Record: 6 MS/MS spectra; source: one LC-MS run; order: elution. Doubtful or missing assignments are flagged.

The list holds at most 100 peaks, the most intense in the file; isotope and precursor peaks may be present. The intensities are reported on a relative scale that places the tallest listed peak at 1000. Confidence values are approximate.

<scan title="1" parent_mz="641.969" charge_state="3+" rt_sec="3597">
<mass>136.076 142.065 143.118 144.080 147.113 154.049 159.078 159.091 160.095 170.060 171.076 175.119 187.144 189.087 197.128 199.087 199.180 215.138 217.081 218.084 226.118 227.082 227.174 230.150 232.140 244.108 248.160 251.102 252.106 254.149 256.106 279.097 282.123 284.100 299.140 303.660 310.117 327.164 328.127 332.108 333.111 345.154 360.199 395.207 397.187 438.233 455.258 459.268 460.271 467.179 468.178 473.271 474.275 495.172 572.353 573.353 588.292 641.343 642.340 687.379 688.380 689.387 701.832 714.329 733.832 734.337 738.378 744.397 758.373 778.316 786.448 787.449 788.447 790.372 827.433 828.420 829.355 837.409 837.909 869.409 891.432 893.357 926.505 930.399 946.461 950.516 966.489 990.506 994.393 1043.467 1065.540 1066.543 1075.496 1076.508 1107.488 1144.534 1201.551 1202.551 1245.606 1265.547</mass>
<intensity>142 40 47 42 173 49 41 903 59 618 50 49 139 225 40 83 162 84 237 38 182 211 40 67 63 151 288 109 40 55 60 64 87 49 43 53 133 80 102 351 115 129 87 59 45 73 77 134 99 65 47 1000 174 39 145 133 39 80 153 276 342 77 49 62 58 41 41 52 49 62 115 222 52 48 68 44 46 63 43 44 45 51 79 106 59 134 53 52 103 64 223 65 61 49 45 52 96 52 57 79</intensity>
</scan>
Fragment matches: -
Possible identities: no reliable match

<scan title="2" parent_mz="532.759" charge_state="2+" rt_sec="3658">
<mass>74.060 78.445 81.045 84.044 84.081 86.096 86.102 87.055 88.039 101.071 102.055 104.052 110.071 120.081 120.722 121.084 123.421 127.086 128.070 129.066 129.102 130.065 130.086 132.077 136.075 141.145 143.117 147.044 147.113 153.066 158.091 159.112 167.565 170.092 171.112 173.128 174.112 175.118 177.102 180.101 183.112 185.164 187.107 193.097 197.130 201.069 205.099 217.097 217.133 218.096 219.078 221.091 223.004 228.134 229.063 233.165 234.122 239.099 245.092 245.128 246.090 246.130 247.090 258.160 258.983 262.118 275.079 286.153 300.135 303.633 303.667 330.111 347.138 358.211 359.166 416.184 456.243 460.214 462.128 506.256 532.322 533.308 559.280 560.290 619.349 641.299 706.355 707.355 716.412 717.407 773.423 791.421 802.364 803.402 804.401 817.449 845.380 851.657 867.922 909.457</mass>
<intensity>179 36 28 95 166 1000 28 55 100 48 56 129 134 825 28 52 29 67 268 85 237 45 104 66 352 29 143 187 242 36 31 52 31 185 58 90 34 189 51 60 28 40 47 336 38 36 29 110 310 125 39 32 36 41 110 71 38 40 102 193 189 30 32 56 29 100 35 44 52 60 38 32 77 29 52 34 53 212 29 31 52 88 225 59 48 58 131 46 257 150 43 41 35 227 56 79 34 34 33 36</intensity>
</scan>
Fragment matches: [(175.12, "y_1 +R"), (460.21, "y_4 +TSD(-18.01)"), (559.28, "y_5 +V"), (803.40, "y_7 +PF"), (262.12, "b_2 +FN"), (359.17, "b_3 +P"), (706.36, "b_6 +FVT"), (158.09, "y_1-NH3"), (245.09, "b_2-NH3"), (234.12, "a_2"), (74.06, "imm T"), (87.06, "imm N"), (120.08, "imm F"), (121.08, "imm F 13C"), (707.36, "b_6 13C"), (804.40, "y_7 13C")]
Possible identities: {"FNPFVTSD(-18.01)R": 0.75, "FNPFVTS(-18.01)DR": 0.15}
The fragments leave the site open.

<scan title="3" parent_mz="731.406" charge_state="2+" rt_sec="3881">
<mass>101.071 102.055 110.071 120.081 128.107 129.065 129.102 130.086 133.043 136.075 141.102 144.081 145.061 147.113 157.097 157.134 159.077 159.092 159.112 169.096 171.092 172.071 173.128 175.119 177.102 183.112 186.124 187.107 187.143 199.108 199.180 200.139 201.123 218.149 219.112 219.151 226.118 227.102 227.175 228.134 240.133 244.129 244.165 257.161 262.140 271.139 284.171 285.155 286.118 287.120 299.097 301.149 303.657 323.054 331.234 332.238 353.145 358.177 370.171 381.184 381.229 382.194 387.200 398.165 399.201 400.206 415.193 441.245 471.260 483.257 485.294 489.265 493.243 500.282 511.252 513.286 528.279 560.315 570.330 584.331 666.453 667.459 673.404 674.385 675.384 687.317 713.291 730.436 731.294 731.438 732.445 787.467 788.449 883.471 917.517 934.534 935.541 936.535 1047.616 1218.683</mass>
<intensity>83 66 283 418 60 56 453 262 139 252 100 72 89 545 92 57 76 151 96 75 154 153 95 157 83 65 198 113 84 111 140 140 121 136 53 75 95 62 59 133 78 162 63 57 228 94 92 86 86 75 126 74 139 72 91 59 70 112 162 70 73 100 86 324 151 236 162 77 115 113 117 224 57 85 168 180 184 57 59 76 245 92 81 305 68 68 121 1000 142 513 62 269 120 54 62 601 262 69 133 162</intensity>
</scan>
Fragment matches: [(147.11, "y_1 +K"), (262.14, "y_2 +D"), (489.27, "y_4 +NL"), (674.39, "y_5 +K(+57.02)"), (787.47, "y_6 +I"), (934.53, "y_7 +F"), (1047.62, "y_8 +I"), (1218.68, "y_10 +GN"), (145.06, "b_2 +SG"), (244.13, "b_3 +V"), (301.15, "b_4 +G"), (415.19, "b_5 +N"), (528.28, "b_6 +I"), (129.10, "y_1-H2O"), (130.09, "y_1-NH3"), (471.26, "y_4-H2O"), (917.52, "y_7-NH3"), (226.12, "b_3-H2O"), (398.17, "b_5-NH3"), (511.25, "b_6-NH3"), (387.20, "a_5"), (500.28, "a_6"), (271.14, "internal VGN"), (285.16, "internal GNI"), (560.32, "internal FIK(+57.02)N"), (120.08, "imm F"), (675.38, "y_5 13C"), (935.54, "y_7 13C")]
Possible identities: {"SGVGNIFIK(+57.02)NLDK": 0.90}

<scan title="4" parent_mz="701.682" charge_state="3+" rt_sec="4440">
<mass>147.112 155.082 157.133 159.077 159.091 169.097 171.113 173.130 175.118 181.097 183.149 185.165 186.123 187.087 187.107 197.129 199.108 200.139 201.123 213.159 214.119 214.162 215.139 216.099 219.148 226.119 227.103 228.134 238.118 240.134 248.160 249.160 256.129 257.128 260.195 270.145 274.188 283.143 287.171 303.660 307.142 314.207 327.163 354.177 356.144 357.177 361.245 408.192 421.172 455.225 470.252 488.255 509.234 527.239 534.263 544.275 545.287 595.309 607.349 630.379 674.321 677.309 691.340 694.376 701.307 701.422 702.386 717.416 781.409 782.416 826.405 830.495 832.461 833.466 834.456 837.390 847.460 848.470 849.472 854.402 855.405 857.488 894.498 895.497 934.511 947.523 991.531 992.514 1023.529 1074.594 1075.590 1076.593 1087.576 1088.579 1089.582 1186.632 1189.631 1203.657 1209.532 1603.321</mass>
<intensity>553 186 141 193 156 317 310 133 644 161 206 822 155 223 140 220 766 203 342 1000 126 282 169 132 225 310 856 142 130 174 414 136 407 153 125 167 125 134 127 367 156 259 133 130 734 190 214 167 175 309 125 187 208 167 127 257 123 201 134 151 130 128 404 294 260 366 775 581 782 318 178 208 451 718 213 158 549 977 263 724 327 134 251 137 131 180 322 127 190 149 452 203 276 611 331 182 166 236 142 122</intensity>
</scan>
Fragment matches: [(147.11, "y_1 +K"), (248.16, "y_2 +T"), (361.25, "y_3 +L"), (607.35, "y_5 +M(+15.99)V"), (694.38, "y_6 +S"), (781.41, "y_7 +S"), (894.50, "y_8 +I"), (1023.53, "y_9 +E"), (544.28, "b_5"), (691.34, "b_6 +F"), (854.40, "b_7 +Y"), (1209.53, "b_10 +PEE"), (630.38, "y_6-CH4SO"), (717.42, "y_7-CH4SO"), (830.50, "y_8-CH4SO"), (1088.58, "y_10-CH4SO"), (455.23, "b_4-H2O"), (527.24, "b_5-NH3"), (674.32, "b_6-NH3"), (837.39, "b_7-NH3"), (159.08, "a_2"), (826.41, "a_7"), (314.21, "internal VLT"), (356.14, "internal PEE"), (408.19, "internal FYP"), (421.17, "internal SSM(+15.99)V"), (782.42, "y_7 13C"), (855.41, "b_7 13C"), (895.50, "y_8 13C"), (1089.58, "y_10-CH4SO 13C")]
Possible identities: {"GETK(+57.02)AFYPEEISSM(+15.99)VLTK": 0.55, "(+57.02)-GETKAFYPEEISSM(+15.99)VLTK": 0.15}
The fragments leave the site open.

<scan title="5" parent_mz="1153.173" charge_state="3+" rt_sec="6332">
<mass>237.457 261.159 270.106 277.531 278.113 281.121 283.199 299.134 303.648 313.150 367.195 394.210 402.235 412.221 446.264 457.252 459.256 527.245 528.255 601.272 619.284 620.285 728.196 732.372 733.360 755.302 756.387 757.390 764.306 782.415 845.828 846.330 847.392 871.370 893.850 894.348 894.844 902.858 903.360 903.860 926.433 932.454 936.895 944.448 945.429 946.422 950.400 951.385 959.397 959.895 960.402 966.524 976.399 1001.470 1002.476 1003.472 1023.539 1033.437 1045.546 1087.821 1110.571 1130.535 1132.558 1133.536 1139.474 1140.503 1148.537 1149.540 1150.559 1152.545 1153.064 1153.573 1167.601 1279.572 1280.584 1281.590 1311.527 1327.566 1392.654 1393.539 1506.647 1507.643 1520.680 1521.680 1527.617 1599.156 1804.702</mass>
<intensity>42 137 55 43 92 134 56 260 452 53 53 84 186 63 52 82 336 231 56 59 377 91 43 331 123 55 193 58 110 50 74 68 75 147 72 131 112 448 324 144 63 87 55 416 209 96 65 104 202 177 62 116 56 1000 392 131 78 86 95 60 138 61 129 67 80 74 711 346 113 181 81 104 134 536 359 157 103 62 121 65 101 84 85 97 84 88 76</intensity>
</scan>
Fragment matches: [(402.24, "y_4"), (459.26, "y_5 +G"), (619.28, "y_6 +C(+57.02)"), (732.37, "y_7 +I"), (847.39, "y_8 +D"), (944.45, "y_9 +P"), (1001.47, "y_10 +G"), (1148.54, "y_11 +F"), (1279.57, "y_12 +M"), (1392.65, "y_13 +I"), (1599.16, "y_29++"), (261.16, "b_2 +LF"), (976.40, "b_17++"), (1033.44, "b_18++ +N"), (601.27, "y_6-H2O"), (926.43, "y_9-H2O"), (1130.54, "y_11-H2O"), (270.11, "internal GPD"), (278.11, "internal YN"), (313.15, "internal GPGT"), (620.29, "y_6 13C"), (1002.48, "y_10 13C"), (1003.47, "y_10 13C2"), (1149.54, "y_11 13C"), (1280.58, "y_12 13C"), (1281.59, "y_12 13C2")]
Possible identities: {"LFPN(+0.98)SLDQTDMHGDSEYNIMFGPDIC(+57.02)GPGTK": 0.50, "LFPNSLDQTDMHGDSEYNIMFGPDIC(+57.02)GPGTK selected as M+1": 0.15, "LFPNSLDQ(+0.98)TDMHGDSEYNIMFGPDIC(+57.02)GPGTK": 0.15, "LFPNSLDQTDMHGDSEYN(+0.98)IMFGPDIC(+57.02)GPGTK": 0.05}

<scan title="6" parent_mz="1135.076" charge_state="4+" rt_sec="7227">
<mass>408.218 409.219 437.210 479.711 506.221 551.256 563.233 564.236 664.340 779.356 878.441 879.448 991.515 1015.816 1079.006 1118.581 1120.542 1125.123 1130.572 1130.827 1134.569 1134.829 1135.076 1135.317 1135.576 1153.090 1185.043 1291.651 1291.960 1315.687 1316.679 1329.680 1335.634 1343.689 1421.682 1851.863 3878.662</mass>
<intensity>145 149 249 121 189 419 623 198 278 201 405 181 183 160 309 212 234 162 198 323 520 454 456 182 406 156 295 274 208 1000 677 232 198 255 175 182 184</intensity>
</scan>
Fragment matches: -
Possible identities: none found

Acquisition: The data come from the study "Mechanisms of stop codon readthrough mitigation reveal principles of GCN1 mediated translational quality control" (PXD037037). The study's record names Caenorhabditis elegans and Homo sapiens. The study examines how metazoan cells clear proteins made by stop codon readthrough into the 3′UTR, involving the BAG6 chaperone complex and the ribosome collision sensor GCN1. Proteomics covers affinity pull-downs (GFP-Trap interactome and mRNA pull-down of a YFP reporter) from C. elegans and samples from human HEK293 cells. The proteins were cleaved with trypsin. Spectra from Q Exactive HF, fragmentation method HCD.